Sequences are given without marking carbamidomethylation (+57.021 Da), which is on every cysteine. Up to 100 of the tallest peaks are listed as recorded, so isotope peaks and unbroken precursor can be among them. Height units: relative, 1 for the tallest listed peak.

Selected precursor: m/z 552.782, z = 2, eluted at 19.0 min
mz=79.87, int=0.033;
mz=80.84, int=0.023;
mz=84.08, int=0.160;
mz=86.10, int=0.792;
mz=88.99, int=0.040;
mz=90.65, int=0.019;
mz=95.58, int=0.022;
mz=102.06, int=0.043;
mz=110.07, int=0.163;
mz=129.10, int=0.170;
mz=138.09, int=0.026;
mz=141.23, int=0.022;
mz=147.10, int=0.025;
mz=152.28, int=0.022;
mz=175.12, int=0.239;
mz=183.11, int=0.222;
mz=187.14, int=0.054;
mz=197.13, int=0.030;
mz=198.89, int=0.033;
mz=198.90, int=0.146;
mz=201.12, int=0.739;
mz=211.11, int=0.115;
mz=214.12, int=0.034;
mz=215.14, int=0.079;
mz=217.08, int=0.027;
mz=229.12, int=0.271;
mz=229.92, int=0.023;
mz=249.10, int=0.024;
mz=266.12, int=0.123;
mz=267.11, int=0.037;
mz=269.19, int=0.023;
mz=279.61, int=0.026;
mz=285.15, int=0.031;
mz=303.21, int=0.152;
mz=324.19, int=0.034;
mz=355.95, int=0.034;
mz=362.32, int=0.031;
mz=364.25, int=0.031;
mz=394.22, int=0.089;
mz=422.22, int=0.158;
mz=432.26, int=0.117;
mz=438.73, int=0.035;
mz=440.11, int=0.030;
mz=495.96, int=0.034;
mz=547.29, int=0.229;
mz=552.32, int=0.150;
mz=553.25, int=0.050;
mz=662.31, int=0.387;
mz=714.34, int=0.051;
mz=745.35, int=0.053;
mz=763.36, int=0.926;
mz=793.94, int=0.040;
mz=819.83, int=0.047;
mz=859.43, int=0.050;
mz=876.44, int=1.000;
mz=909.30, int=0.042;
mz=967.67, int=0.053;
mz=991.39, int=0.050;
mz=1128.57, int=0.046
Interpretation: EVLTDDEKR
Confidence: firm
Could also be: n/a
Elemental formula: C45H77N13O19
Calculated monoisotopic mass: 1103.5459 Da
Cleavages seen: 7 of 8
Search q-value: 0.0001
Protein: Putative DNAj (Hsp40) homolog, subfamily C, member (G4V985)
Position in protein: 432-440
Taxon: Schistosoma mansoni
Measured neutral mass: 1103.549 Da
Residues the ladder does not order: E1-V2
Explained peaks: y1 = 175.12 | y2 = 303.21 | y3 = 432.26 | y4 = 547.29 | y5 = 662.31 | y6 = 763.36 | y7 = 876.44 | y7²⁺ = 438.73 | b2 = 229.12 | y6-H2O = 745.35 | y7-NH3 = 859.43 | b2-H2O = 211.11 | b3-H2O = 324.19 | a1 = 102.06 | a2 = 201.12 | int(LT-CO) = 187.14 | int(LT-H2O) = 197.13 | int(LT) = 215.14 | int(TD) = 217.08 | K-NH3 immonium = 84.08 | L/I immonium = 86.10

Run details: Biological source: Schistosoma mansoni. Sample details: material: esophageal fragment; time: adult, 45 days after mouse infection. Protein cleavage by trypsin.